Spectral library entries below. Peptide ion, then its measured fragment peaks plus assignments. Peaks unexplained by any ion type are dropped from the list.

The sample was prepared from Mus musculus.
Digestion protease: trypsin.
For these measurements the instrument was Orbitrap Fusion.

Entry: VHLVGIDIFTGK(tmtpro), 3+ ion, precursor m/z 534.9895
110.072 / 93 Imm-H
120.081 / 1000 Imm-F
159.077 / 43 int(TG)
185.166 / 47 int(LV-CO)
209.140 / 44 a2
213.160 / 79 int(LV)
221.129 / 54 int(FT-CO)
223.156 / 46 int(HL-CO)
237.135 / 493 b2
249.124 / 58 int(FT)
251.151 / 80 int(HL)
270.183 / 66 int(LVG)
286.141 / 99 int(GID)
350.220 / 582 b3
385.210 / 89 int(VGID)
449.289 / 133 b4
451.322 / 207 y1
506.310 / 147 b5
508.343 / 668 y2
609.391 / 355 y3
619.396 / 56 b6
734.422 / 406 b7
738.450 / 116 y4-H2O
847.506 / 118 b8
Chance of being right: 0.99

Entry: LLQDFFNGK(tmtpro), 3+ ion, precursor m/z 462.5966
120.081 / 1000 Imm-F
199.181 / 166 a2
226.165 / 24 y1 2+
227.176 / 62 b2
235.109 / 71 int(DF-CO)
242.151 / 34 int(LQ)
244.094 / 168 int(QD)
263.104 / 72 int(DF)
267.150 / 25 int(FF-CO)
295.146 / 19 int(FF)
305.216 / 116 tag ion
355.235 / 19 b3
357.178 / 69 int(LQD)
391.163 / 79 int(QDF)
410.173 / 20 int(DFF)
451.322 / 73 y1
470.263 / 34 b4
508.343 / 159 y2
605.360 / 159 y3-NH3
622.386 / 54 y3
752.429 / 24 y4-NH3
Chance of being right: 0.99